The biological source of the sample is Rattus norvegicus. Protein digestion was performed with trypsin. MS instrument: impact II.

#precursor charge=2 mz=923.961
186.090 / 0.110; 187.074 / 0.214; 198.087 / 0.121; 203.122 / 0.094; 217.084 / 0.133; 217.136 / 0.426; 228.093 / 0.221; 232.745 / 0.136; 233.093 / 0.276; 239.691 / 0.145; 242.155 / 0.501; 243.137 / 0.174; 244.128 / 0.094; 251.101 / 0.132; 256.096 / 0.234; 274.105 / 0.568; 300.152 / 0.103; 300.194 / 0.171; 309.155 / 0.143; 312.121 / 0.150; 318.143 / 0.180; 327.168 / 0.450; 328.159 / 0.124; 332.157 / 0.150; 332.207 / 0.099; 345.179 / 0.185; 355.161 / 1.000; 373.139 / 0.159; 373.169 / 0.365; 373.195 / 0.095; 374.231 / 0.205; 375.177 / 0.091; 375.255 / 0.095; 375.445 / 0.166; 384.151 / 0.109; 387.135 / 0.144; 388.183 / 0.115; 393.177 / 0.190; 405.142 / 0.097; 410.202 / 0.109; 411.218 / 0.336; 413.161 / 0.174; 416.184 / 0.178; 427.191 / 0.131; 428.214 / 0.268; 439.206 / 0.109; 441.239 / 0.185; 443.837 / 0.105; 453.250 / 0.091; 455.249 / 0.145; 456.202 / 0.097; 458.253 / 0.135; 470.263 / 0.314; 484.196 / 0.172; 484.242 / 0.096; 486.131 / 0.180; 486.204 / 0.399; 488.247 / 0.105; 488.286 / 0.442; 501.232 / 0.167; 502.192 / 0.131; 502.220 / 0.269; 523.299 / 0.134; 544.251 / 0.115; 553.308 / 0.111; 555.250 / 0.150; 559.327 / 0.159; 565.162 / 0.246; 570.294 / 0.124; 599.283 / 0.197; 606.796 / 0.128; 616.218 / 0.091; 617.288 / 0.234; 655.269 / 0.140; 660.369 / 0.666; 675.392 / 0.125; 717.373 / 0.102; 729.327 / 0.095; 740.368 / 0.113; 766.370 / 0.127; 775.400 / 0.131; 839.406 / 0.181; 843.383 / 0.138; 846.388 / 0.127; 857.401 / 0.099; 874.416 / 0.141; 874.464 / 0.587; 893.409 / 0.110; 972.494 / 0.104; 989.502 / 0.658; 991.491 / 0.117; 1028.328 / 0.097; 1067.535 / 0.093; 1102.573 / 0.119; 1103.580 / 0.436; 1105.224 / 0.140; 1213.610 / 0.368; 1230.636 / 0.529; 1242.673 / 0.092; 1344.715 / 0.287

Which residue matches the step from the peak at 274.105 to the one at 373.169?
That is a gap of 99.064, so it matches valine (V) (residue mass 99.068).

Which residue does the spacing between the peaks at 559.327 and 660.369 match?
The gap comes to 101.042. The residue that fits is threonine (T), residue mass 101.048.

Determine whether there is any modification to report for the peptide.
Negative.

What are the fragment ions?
y5 at 488.29; y6 +A at 559.33; y7 +T at 660.37; y8 +D at 775.40; y9 +V at 874.46; y10 +D at 989.50; y11 +I at 1102.57; y12 +Q at 1230.64; b2 +EG at 187.07; b3 +S at 274.11; b4 +V at 373.17; b6 +ML at 617.29; y3-NH3 at 300.19; y12-NH3 at 1213.61; b3-H2O at 256.10; b4-H2O at 355.16; b5-H2O at 486.20; b6-H2O at 599.28; a4 at 345.18; int. MLQ at 373.20; int. LQID at 470.26

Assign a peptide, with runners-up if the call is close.
EGSVMLQIDVDTANGGLK, probability 0.99